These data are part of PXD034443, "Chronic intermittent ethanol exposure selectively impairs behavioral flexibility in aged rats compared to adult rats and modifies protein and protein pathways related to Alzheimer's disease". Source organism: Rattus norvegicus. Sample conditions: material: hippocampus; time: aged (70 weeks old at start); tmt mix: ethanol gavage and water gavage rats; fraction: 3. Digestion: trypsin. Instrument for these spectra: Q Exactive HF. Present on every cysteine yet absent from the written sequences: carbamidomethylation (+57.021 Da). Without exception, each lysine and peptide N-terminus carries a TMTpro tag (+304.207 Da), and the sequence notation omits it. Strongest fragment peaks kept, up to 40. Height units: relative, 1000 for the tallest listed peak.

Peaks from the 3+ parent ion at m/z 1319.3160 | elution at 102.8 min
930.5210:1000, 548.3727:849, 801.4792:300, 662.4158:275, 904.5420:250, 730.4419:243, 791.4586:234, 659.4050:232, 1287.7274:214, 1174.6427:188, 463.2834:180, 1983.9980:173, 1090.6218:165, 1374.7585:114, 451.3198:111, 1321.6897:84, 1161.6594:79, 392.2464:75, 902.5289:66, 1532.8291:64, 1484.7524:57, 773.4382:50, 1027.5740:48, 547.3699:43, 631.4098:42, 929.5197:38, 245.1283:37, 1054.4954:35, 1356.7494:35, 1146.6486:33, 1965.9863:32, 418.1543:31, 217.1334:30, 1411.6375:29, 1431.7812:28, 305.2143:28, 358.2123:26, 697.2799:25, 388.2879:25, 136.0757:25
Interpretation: SAPVAAEPFLSGTSSNYVEEMYCAWLENPK
Reliability: firm, 99%
Mods: only the fixed ones; Theoretical neutral mass: 3954.9305 Da; From protein: 2-oxoglutarate dehydrogenase complex component E1 (Ogdh, Q5XI78); Taxon: Rattus norvegicus; Precursor neutral mass: 3954.926 Da; Termini: one end was not made by the enzyme; Order not shown by the fragments: P3-V4, S14-Y17, V18-M21
Peak identities: y1 +K 451.32, y2 +P 548.37, y3 +N 662.42, y4 +E 791.46, y5 +L 904.54, y6 +W 1090.62, y7 +A 1161.66, y8 +C 1321.69, y9 +Y 1484.75, b1 +S 392.25, b2 +A 463.28, b4 +PV 659.41, b5 +A 730.44, b6 +A 801.48, b7 +E 930.52, b8 +P 1027.57, b9 +F 1174.64, b10 +L 1287.73, b11 +S 1374.76, b12 +G 1431.78, b13 +T 1532.83, b17 1984.00, b11-H2O 1356.75, b17-H2O 1965.99, a4 631.41, a7 902.53, a9 1146.65, PF-CO internal 217.13, PF internal 245.13, PFL internal 358.21, CAW internal 418.15, Y immonium 136.08, intact tag 305.21